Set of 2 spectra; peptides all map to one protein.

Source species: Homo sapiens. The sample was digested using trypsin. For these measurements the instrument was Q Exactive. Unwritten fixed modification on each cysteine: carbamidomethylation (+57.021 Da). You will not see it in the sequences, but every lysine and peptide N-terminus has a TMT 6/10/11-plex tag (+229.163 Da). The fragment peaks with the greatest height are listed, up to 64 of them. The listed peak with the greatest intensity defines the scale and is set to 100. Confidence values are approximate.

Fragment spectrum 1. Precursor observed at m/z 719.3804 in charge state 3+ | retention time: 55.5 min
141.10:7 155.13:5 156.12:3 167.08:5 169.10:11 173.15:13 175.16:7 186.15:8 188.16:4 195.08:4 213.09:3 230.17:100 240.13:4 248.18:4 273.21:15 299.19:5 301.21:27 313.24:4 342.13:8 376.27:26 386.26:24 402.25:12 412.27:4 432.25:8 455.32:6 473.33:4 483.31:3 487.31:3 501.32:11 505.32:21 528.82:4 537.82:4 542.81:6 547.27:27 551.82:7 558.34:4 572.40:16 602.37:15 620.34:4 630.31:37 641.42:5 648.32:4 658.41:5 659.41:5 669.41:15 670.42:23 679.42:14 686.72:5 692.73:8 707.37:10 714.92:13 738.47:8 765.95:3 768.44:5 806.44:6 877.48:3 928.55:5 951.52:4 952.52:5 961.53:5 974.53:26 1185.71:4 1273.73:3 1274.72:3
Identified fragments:
intact tag 230.17
b4-H3PO4+ 630.31
b3+ 547.27
b1+ 301.21
y7+ 974.53
y1+ 376.27
y2+ 505.32
a1+ 273.21
y9++ 714.92
y4+ 707.37
b2+ 432.25
b6-H3PO4++ 542.81
y5+ 806.44
precursor-H3PO4+++ 686.72
y3+ 620.34
y6+ 877.48
y2-H2O+ 487.31
Leading candidate: AMDT[Phospho]PKPAVSDEK, probability 99%

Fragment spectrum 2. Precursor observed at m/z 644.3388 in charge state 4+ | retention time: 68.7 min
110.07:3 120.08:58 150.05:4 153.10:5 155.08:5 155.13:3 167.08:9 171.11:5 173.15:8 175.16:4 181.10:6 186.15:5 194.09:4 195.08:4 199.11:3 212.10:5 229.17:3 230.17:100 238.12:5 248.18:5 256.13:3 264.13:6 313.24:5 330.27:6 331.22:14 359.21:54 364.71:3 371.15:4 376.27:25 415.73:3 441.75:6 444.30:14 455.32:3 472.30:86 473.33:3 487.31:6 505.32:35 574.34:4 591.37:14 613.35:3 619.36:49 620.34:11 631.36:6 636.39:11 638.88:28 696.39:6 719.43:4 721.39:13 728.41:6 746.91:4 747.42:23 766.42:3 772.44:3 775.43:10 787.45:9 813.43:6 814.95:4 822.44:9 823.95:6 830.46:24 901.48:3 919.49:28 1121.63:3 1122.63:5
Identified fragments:
intact tag 230.17
b2+ 472.30
imm F 120.08
b1+ 359.21
b3+ 619.36
y2+ 505.32
y6+ 919.49
y7++ 638.88
y1+ 376.27
b5-H3PO4+ 830.46
b4+ 747.42
a1+ 331.22
a2+ 444.30
a3+ 591.37
y4+ 721.39
y3+ 620.34
y10++ 775.43
y5+ 822.44
y11++ 823.95
int(GTDK) 631.36
int(PT-H2O) 181.10
int(PGTDK) 728.41
y8++ 696.39
y2-H2O+ 487.31
int(PGT-H2O) 238.12
int(PG) 155.08
int(PT-CO) 171.11
y9++ 746.91
a4+ 719.43
int(TDK) 574.34
y11-H2O++ 814.95
int(PGTD) 371.15
y10-H2O++ 766.42
y6-H2O+ 901.48
int(KP) 455.32
int(PT) 199.11
int(PGT) 256.13
Leading candidate: ELFQT[Phospho]PGTDKPTTDEK, probability 99%

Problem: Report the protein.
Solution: Proliferation marker protein Ki-67 (MKI67, P46013).